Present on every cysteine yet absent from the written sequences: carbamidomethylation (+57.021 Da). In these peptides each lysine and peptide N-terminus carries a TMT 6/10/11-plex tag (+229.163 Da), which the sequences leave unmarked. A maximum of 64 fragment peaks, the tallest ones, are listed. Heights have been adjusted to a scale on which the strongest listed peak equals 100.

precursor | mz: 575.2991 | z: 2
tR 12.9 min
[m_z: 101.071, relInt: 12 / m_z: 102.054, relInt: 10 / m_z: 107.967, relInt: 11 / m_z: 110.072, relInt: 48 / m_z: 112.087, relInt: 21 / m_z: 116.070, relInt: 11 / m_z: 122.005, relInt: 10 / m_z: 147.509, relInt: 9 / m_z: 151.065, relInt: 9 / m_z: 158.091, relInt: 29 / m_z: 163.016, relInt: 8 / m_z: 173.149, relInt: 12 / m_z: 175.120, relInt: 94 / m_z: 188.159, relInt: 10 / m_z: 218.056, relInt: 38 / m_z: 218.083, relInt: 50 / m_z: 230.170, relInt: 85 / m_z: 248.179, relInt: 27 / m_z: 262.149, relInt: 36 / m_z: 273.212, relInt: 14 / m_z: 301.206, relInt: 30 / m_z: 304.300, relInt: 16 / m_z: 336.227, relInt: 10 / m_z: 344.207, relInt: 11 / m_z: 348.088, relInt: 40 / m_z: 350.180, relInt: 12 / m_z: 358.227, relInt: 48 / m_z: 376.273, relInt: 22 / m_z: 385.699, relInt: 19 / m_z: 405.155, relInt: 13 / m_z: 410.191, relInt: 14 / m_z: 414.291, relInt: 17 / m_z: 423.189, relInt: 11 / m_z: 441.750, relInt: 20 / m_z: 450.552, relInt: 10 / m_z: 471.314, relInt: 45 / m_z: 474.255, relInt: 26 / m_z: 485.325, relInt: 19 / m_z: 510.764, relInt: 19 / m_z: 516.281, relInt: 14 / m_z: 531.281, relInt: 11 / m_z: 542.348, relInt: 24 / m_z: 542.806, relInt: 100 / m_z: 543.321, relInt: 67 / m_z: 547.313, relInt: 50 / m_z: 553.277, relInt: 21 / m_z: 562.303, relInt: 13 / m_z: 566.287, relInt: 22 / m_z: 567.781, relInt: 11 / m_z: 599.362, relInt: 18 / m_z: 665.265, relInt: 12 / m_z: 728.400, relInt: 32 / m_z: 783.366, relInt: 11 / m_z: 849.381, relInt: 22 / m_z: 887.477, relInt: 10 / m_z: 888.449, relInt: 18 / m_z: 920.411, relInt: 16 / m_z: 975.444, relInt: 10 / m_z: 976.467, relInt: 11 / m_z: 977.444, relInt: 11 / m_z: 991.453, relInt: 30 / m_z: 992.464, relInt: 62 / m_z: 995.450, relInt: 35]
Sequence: ALANECSR
Chance of being right: 99%
Error: +2.2 ppm
Explained intensity: 31%
Cleavages seen: 7 of 7
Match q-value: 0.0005
Taxon: Rattus norvegicus
Neutral mass: 1148.584 Da
Labelled peaks: immonium E 102.054 | immonium R-NH3 112.087 | y1-NH3 158.091 | y1 175.120 | cleaved tag 230.170 | y2 262.149 | a1 273.212 | b1 301.206 | y3-NH3 405.155 | b2 414.291 | b3 485.325 | parent-H2O++ 566.287 | b4 599.362 | y5 665.265 | b5 728.400 | y7 849.381 | b6 888.449

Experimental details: Origin (species): Rattus norvegicus. Experimental condition: material: adenohypophysis; multiplexed conditions: negative control and GnRH (gonadorelin) treated. Cleavage enzyme: trypsin. Instrument and fragmentation method: Q Exactive HF, HCD.